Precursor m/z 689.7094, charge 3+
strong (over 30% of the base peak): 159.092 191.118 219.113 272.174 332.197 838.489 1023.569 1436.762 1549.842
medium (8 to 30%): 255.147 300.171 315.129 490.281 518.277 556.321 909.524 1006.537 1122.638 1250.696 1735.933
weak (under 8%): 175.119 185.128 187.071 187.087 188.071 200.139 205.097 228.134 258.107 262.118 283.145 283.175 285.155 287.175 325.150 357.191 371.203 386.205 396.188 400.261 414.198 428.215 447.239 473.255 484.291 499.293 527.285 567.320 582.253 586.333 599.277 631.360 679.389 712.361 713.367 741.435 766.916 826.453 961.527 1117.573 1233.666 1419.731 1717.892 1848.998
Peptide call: FALWLGEQVNAPGKGQVPR [99%]
Modified residues: none
Formula: C95H147N27O25
Calculated monoisotopic mass: 2066.1061 Da
Precursor mass error: +0.1 ppm
Bonds covered: 14 of 18
Residues the ladder does not order: F1-A2, G6-E7, G13-K14, Q16-V17
Peak identities: imm(W) 159.092; y1 175.119; int AL 185.128; int GE 187.071; a2 191.118; int QV-CO 200.139; b2 219.113; int QV 228.134; y2-NH3 255.147; int EQ 258.107; y2 272.174; int PGK 283.175; int VNA 285.155; int LW 300.171; int GEQ 315.129; b3 332.197; int WLG 357.191; int GKGQ 371.203; int GEQV 414.198; int LGEQ 428.215; int ALWL 484.291; a4 490.281; y4 499.293; b4 518.277; y5 556.321; b5 631.360; y7 741.435; y15-NH3²⁺ 766.916; y8 838.489; y9 909.524; y10-NH3 1006.537; y10 1023.569; y11 1122.638; y12-NH3 1233.666; y12 1250.696; y14-NH3 1419.731; y14 1436.762; y15 1549.842; y16 1735.933; y17 1848.998

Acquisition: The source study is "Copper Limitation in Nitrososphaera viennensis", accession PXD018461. This sample is of Nitrososphaera viennensis EN76 origin. Sample details: strain: EN76; material: cells; treatment: copper limitation (TETA chelator); time: 13 days; extract: TRIzol protein extract. Digestion: trypsin. Mass spectrometer: Q Exactive Plus. Fragments with a clear isotope pattern were recalculated as singly charged ions.